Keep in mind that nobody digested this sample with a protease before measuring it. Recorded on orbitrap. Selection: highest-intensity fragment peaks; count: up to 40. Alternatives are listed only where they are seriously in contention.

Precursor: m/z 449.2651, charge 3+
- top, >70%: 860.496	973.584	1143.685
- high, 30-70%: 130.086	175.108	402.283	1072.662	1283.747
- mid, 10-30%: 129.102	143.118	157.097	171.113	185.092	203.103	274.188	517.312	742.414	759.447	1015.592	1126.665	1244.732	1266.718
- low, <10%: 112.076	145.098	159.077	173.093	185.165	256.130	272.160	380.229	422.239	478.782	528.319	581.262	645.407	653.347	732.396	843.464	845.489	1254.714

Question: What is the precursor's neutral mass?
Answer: 1344.773 Da; that is (m/z − 1.00728) times 3.

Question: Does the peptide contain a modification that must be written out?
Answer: The answer is no.

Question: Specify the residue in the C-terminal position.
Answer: Lysine (K).

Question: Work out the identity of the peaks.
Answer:
- y3, 402.283
- y4, 517.312
- y5, 645.407
- y6, 759.447
- y6^2, 380.229
- y7, 860.496
- y8, 973.584
- y9, 1072.662
- y10, 1143.685
- y11, 1244.732
- b2, 203.103
- y1-H2O, 129.102
- y1-NH3, 130.086
- y6-NH3, 742.414
- y7-NH3, 843.464
- y7-NH3^2, 422.239
- y8-NH3^2, 478.782
- y9-NH3^2, 528.319
- y10-NH3, 1126.665
- b2-H2O, 185.092
- b3-H2O, 256.130
- a2, 175.108
- int AV-CO, 143.118
- int TA-CO, 145.098
- int AV, 171.113
- int TA, 173.093
- int TAV, 272.160

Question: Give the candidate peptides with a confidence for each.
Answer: TTAVITNKDVRK
ID confidence: 99%